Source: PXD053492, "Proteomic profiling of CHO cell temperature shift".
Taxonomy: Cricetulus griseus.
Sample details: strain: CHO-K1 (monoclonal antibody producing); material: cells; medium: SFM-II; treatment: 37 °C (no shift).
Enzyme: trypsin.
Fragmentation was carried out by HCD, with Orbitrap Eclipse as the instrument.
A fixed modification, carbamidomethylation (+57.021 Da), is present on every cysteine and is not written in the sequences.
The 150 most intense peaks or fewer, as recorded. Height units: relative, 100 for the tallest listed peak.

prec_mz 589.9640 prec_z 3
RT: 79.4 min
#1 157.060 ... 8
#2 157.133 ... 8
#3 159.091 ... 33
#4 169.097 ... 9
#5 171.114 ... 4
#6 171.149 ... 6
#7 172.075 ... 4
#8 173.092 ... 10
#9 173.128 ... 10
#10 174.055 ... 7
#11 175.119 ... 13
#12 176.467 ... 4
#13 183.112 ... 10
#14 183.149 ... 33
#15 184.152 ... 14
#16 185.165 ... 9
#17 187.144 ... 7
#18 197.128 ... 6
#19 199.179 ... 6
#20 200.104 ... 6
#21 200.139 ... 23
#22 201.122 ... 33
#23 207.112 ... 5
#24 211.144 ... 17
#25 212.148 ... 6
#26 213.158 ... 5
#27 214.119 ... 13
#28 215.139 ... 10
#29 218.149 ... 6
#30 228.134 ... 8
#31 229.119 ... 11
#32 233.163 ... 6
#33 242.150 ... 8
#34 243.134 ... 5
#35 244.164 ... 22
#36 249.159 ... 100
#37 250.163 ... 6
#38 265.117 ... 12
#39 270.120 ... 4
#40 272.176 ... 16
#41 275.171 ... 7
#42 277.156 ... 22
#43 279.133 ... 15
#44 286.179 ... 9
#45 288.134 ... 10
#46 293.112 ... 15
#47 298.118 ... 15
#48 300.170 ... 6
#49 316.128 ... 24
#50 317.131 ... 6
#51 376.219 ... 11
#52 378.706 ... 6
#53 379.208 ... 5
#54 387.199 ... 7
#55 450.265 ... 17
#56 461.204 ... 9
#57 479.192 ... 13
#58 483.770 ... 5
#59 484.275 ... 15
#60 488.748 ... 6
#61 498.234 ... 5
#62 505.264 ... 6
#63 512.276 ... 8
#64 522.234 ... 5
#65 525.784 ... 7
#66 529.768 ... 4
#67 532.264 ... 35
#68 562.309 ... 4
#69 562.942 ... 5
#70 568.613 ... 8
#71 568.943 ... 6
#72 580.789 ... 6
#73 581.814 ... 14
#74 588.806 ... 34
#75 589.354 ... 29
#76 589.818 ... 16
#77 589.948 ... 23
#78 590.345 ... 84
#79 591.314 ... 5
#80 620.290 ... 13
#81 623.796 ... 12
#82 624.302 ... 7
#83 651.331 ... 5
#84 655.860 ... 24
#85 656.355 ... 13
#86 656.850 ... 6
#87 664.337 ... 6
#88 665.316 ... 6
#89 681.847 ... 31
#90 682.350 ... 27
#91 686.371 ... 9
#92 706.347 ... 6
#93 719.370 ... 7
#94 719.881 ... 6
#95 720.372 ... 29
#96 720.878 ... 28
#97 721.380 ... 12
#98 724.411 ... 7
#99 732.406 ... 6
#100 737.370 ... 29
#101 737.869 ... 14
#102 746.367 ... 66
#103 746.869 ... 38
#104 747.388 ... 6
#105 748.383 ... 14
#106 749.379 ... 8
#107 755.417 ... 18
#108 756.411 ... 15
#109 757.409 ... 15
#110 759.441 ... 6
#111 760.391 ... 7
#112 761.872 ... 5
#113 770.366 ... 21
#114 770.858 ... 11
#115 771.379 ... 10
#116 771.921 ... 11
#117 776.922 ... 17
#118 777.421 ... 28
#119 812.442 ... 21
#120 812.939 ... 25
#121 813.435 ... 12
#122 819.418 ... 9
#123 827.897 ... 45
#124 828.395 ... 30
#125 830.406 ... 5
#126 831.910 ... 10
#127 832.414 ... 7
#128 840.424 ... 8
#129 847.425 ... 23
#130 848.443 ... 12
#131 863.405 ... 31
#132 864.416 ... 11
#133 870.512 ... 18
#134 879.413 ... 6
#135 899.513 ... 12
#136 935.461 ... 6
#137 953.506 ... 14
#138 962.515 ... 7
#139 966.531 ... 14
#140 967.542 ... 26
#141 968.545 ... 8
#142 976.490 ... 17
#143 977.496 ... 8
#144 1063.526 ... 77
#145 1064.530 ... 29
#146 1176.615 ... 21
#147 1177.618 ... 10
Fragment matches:
* 159.091 = immonium W
* 200.139 = y2-18
* 201.122 = y2-17
* 218.149 = y2
* 249.159 = a2
* 250.163 = a2 M+1
* 275.171 = y3
* 277.156 = b2
* 376.219 = y4
* 387.199 = internal WIS
* 479.192 = internal YEW
* 488.748 = y9^2
* 505.264 = y5
* 532.264 = y10^2
* 620.290 = y6
* 623.796 = b10-17^2
* 624.302 = b10-17^2 M+1
* 681.847 = y12^2
* 682.350 = y12^2 M+1
* 737.370 = y13-18^2
* 737.869 = y13-18^2 M+1
* 746.367 = y13^2
* 746.869 = y13^2 M+1
* 748.383 = y7
* 749.379 = y7 M+1
* 827.897 = y14^2
* 828.395 = y14^2 M+1
* 863.405 = y8
* 864.416 = y8 M+1
* 976.490 = y9
* 977.496 = y9 M+1
* 1063.526 = y10
* 1064.530 = y10 M+1
* 1176.615 = y11
* 1177.618 = y11 M+1
ID: LYEWISIDKDETGAK - secure
Molecular formula: C80H122N18O27
Calculated monoisotopic mass: 1766.8727 Da
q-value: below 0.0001
Precursor neutral mass: 1766.870 Da
Residues whose order the peaks leave open: A14-K15